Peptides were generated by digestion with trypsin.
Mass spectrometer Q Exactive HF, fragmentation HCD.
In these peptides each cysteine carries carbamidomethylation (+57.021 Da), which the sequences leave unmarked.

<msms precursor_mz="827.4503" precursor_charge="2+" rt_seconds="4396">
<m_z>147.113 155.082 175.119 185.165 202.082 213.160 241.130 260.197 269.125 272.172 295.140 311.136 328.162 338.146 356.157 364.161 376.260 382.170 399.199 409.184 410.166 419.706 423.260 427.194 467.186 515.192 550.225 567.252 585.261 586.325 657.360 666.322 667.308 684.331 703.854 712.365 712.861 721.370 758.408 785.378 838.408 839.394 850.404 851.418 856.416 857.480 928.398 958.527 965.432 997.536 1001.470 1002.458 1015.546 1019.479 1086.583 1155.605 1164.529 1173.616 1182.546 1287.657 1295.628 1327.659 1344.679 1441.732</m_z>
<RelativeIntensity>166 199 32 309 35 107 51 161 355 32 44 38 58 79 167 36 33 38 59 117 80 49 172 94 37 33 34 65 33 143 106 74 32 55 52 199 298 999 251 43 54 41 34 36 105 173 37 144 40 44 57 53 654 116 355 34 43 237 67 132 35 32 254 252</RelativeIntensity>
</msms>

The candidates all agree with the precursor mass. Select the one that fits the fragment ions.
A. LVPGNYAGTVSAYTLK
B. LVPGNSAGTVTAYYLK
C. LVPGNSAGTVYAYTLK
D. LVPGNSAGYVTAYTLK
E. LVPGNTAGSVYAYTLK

B, i.e. LVPGNSAGTVTAYYLK. Count of matched b and y ions: 8 for A, 17 for B, 13 for C, 11 for D and 10 for E.

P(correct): 99%
Matched peaks: 147.113 (y1), 155.082 (int. PG), 185.165 (a2), 202.082 (int. NS), 213.160 (b2), 260.197 (y2), 269.125 (int. PGN), 356.157 (int. PGNS), 423.260 (y3), 427.194 (int. PGNSA), 586.325 (y4), 657.360 (y5), 712.365 (y14-H2O++), 712.861 (y14-NH3++), 721.370 (y14++), 758.408 (y6), 857.480 (y7), 958.527 (y8), 997.536 (b11), 1015.546 (y9), 1086.583 (y10), 1155.605 (y11-H2O), 1173.616 (y11), 1287.657 (y12), 1327.659 (y13-NH3), 1344.679 (y13), 1441.732 (y14)